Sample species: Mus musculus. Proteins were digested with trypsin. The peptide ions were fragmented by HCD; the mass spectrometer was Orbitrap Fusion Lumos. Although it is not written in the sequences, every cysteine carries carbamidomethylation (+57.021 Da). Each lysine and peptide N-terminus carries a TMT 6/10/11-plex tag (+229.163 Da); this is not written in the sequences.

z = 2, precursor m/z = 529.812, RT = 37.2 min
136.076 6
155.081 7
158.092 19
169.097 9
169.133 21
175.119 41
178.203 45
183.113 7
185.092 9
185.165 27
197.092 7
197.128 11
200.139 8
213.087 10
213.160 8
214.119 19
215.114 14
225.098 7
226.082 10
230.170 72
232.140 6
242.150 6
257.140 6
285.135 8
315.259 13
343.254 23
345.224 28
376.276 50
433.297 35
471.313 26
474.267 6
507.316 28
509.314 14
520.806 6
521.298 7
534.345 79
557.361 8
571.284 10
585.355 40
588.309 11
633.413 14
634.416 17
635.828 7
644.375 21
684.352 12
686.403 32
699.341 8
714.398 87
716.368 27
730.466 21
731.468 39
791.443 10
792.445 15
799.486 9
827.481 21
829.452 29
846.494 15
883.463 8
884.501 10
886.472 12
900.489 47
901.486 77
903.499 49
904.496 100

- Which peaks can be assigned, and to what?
  y1+ 175.119
y2+ 232.140
y3+ 345.224
y4+ 474.267
y5+ 588.309
y6+ 716.368
b1+ 343.254
b2+ 471.313
b3+ 585.355
b4+ 714.398
b5+ 827.481
b6+ 884.501
y1-NH3+ 158.092
y2-NH3+ 215.114
y5-NH3+ 571.284
y6-NH3+ 699.341
a1+ 315.259
a3+ 557.361
a4+ 686.403
a5+ 799.486
precursor-H2O++ 520.806
precursor-NH3++ 521.298
whole tag 230.170

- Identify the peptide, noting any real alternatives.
  LQNELGR
Confidence in the match: 99%

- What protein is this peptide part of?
  Lanosterol synthase (Lss, Q8BLN5), residues 27 to 33.

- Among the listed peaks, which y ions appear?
  y1, y2, y3, y4, y5 and y6.

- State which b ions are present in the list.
  b1, b2, b3, b4, b5 and b6.